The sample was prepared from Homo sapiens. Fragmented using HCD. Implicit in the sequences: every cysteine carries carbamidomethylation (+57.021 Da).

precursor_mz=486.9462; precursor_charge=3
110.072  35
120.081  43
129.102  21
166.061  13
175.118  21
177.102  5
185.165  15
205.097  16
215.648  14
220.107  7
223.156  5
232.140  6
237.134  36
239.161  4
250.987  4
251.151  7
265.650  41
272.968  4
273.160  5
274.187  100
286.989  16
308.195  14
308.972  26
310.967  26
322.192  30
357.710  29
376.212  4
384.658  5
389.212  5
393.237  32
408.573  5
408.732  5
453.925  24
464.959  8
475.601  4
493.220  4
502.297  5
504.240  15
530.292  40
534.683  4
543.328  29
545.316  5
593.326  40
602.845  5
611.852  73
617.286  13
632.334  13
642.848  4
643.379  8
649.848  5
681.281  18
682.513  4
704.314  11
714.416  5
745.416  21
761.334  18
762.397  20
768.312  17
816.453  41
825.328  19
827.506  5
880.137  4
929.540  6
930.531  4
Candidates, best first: {"RVHHLALKDDVR": 0.99}
Mods: none; Calculated mass: 1457.8215 Da; Mass error: -3.3 ppm; Bonds covered: 9 of 11; Protein: Protein GPR107 (GPR107, Q5VW38); Taxon: Homo sapiens; Neutral mass: 1457.817 Da
Fragment ions: imm H (110.072), b2-NH3²⁺ (120.081), y1 (175.118), internal HL-CO (223.156), internal VH (237.134), internal HL (251.151), b4²⁺ (265.650), y2 (274.187), b5²⁺ (322.192), b6²⁺ (357.710), b3-NH3 (376.212), y3 (389.212), b3 (393.237), y7²⁺ (408.732), a4 (502.297), y4 (504.240), b4 (530.292), b10²⁺ (593.326), y5 (632.334), b5 (643.379), b6 (714.416), y6 (745.416), y7 (816.453), b7 (827.506), y8 (929.540)